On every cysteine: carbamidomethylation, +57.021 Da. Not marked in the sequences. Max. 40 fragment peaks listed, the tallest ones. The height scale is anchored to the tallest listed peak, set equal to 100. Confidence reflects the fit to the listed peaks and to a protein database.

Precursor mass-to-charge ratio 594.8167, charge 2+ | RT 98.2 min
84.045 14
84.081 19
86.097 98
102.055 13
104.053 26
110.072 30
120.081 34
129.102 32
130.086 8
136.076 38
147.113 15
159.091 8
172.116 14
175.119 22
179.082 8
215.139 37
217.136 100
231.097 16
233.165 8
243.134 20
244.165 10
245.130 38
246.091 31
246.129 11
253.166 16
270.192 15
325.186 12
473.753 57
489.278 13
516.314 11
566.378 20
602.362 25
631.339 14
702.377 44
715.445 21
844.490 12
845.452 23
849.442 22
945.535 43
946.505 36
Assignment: LEPFADVLER
How sure: 0.99
Runners-up: none close
Chemical formula: C54H85N13O17
Theoretical neutral mass: 1187.6186 Da
Bond coverage: 6 of 9
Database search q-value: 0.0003
What each peak is:
84.05,immonium E-H2O
86.10,immonium L/I
102.06,immonium E
120.08,immonium F
175.12,y1
215.14,a2
243.13,b2
473.75,y8++
516.31,y4
631.34,y5
702.38,y6
849.44,y7
946.51,y8
Likely co-fragmented peptide: MITEIITNVR (2+), giving b2 245.13, y4 489.28, y5 602.36, y6 715.45, y7 844.49, y8 945.54

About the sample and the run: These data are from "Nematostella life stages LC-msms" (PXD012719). Species: Nematostella vectensis. The sample was digested using trypsin. Instrument: Q Exactive, HCD.